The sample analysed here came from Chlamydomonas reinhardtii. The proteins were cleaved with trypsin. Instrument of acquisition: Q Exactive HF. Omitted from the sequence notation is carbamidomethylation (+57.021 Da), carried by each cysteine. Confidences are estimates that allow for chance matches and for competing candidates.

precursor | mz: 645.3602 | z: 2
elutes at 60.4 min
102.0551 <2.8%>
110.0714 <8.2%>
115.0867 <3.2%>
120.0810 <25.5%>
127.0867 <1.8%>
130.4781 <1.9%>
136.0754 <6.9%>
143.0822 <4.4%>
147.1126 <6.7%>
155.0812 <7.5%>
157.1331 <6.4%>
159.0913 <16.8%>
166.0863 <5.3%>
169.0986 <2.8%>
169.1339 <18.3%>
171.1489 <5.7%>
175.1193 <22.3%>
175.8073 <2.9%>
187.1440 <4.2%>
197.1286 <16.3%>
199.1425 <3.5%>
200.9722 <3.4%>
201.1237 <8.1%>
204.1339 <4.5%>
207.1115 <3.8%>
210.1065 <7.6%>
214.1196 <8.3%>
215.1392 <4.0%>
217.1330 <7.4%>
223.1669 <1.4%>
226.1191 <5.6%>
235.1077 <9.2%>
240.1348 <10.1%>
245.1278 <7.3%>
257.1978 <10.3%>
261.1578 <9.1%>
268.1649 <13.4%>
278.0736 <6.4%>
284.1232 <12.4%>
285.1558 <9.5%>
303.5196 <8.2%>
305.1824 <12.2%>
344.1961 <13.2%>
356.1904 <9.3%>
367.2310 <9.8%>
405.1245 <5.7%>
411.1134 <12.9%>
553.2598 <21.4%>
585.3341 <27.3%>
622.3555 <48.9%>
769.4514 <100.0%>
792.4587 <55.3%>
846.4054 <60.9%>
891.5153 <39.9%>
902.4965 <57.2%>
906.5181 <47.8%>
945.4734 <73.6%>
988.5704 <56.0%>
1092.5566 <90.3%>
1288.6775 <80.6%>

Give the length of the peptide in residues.
Number of residues: 13.

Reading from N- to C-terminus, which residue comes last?
K, that is, lysine.

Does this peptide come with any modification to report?
Nope.

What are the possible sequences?
DSVPVAVAFVTGK
Match probability: 0.99

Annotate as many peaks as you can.
120.0810 = immonium F; 147.1126 = y1+; 204.1339 = y2+; 268.1649 = internal PVA; 284.1232 = b3-H2O+; 305.1824 = y3+; 367.2310 = internal VPVA; 585.3341 = internal PVAVAF; 622.3555 = y6+; 792.4587 = y8+

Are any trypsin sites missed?
It has none.

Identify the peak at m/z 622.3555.
At m/z 622.3555: y6+, corresponding to the last 6 residues (AFVTGK), charge 1+.